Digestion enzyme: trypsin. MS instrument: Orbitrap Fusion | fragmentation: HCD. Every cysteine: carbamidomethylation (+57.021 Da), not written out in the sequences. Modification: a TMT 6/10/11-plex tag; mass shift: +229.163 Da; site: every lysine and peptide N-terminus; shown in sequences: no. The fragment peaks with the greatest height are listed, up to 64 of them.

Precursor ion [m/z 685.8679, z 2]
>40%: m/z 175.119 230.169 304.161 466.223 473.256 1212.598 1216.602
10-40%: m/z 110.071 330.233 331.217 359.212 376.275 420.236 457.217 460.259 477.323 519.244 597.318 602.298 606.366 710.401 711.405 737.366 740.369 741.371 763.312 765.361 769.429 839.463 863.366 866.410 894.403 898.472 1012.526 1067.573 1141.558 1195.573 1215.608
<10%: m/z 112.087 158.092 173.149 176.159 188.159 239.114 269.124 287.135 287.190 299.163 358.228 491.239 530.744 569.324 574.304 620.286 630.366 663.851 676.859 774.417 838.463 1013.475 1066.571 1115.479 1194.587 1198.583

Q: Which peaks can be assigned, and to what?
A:
ion	m/z
y1 +K	376.28
y2 +T	477.32
y3 +E	606.37
y4 +Y	769.43
y5 +E	898.47
b1 +G	287.19
b2 +A	358.23
b3 +D	473.26
b4 +E	602.30
b5 +Y	765.36
b6 +E	894.40
a2	330.23
a4	574.30
a5	737.37
a6	866.41
parent-H2O++	676.86
intact tag	230.17

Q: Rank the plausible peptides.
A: GADEYETK (confidence 90%)

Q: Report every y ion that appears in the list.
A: y1, y2, y3, y4 and y5.